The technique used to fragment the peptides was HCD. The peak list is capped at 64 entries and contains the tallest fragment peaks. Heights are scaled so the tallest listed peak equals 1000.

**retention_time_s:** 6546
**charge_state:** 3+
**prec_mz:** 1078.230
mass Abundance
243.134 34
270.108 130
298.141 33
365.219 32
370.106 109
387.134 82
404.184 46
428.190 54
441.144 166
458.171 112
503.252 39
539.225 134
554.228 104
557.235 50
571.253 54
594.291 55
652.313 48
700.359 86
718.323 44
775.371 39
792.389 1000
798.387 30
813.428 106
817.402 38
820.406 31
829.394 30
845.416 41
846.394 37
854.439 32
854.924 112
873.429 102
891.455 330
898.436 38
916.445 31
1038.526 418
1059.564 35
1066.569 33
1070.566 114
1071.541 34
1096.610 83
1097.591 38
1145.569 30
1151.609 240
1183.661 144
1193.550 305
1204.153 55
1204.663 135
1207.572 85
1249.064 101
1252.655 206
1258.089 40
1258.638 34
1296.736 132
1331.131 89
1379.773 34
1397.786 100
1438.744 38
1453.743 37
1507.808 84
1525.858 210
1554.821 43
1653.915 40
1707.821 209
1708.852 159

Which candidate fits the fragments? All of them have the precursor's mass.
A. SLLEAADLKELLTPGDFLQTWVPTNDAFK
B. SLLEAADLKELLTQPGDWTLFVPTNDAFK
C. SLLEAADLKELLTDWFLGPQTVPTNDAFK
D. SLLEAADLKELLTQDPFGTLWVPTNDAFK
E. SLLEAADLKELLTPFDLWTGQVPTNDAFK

Option B: SLLEAADLKELLTQPGDWTLFVPTNDAFK. Per candidate, the matched b and y ions number 10 for A, 17 for B, 10 for C, 13 for D and 10 for E.

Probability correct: 99%
Fragment ions: {"365.219": "y(3)", "594.291": "y(5)", "792.389": "y(7)", "891.455": "y(8)", "1038.526": "y(9)", "1151.609": "y(10)", "1252.655": "y(11)", "1438.744": "y(12)", "1707.821": "y(15)", "854.439": "y(15)^2", "700.359": "b(7)", "813.428": "b(8)", "1070.566": "b(10)", "1183.661": "b(11)", "1296.736": "b(12)", "1397.786": "b(13)", "1525.858": "b(14)", "775.371": "y(7)-NH3", "873.429": "y(8)-H2O", "845.416": "y(15)-H2O^2", "1258.638": "y(22)-NH3^2", "1379.773": "b(13)-H2O", "1507.808": "b(14)-H2O", "243.134": "int LE", "270.108": "int PGD", "557.235": "int PGDWT"}